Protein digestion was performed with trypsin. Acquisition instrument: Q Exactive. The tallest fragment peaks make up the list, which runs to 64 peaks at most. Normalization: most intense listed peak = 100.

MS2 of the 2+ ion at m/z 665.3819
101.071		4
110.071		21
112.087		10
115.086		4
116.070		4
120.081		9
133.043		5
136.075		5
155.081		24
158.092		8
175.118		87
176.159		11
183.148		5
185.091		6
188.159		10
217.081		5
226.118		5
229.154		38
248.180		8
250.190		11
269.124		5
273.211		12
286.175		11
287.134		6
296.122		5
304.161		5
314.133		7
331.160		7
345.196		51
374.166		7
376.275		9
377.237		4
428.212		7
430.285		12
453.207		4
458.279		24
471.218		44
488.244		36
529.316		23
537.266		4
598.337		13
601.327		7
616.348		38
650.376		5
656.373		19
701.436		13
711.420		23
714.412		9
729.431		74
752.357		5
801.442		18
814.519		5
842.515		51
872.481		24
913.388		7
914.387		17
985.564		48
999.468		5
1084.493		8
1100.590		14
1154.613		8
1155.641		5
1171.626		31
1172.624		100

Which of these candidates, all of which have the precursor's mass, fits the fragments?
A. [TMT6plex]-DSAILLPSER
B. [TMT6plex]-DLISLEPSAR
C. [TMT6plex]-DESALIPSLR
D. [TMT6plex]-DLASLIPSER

D, namely [TMT6plex]-DLASLIPSER. For the b and y ions, the match counts are 11 for A, 6 for B, 4 for C and 15 for D.

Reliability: firm, 99%
Assigned peaks:
m/z 112.09: immonium R-17
m/z 158.09: y1-17
m/z 175.12: y1
m/z 185.09: int(PS)
m/z 217.08: int(SE)
m/z 287.13: y2-17
m/z 296.12: int(PSE-18)
m/z 304.16: y2
m/z 314.13: int(PSE)
m/z 345.20: b1
m/z 374.17: y3-17
m/z 430.29: a2
m/z 458.28: b2
m/z 471.22: y4-17
m/z 488.24: y4
m/z 529.32: b3
m/z 598.34: b4-18
m/z 601.33: y5
m/z 616.35: b4
m/z 656.37: parent-18^2
m/z 701.44: a5
m/z 711.42: b5-18
m/z 714.41: y6
m/z 729.43: b5
m/z 801.44: y7
m/z 814.52: a6
m/z 842.52: b6
m/z 872.48: y8
m/z 985.56: y9
m/z 1155.64: b9